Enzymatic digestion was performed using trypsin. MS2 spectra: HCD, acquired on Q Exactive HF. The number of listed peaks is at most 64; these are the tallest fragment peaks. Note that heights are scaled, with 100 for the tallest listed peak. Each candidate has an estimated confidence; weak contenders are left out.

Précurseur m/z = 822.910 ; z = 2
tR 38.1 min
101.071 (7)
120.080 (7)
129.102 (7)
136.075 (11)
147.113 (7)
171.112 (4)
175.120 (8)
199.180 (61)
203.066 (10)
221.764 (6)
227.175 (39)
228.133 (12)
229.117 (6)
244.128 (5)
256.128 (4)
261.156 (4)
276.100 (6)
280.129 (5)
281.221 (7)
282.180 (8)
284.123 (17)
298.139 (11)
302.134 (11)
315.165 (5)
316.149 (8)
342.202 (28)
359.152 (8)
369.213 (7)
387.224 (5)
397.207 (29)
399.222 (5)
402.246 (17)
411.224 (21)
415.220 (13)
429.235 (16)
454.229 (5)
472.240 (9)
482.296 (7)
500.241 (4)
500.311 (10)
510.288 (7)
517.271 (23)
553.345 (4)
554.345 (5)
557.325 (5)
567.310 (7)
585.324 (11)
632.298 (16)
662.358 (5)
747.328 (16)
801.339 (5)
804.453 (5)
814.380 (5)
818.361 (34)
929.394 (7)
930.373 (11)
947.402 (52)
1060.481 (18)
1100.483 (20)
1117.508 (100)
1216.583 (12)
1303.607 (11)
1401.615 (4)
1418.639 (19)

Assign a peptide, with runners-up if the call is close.
ILDSVGIEADDDRLN (confidence 0.99)

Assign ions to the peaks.
ion	m/z
y3	402.25
y4	517.27
y5	632.30
y6	747.33
y7	818.36
y8	947.40
y9	1060.48
y10	1117.51
y11	1216.58
y12	1303.61
y13	1418.64
b2	227.18
b3	342.20
b4	429.24
b6	585.32
y2-H2O	228.13
y2-NH3	229.12
y4-NH3	500.24
y7-NH3	801.34
y8-H2O	929.39
y8-NH3	930.37
y10-NH3	1100.48
y13-NH3	1401.62
b4-H2O	411.22
b5-H2O	510.29
b6-H2O	567.31
a2	199.18
a6	557.33
internal GI	171.11
internal DS	203.07
internal SVG	244.13
internal DSV-H2O	284.12
internal LDS-H2O	298.14
internal DSV	302.13
internal LDS	316.15
internal VGIE	399.22
internal LDSV	415.22

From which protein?
Large ribosomal subunit protein P2 (RPLP2, P05387), residues 26 to 40.

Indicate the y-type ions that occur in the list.
y3, y4, y5, y6, y7, y8, y9, y10, y11, y12 and y13.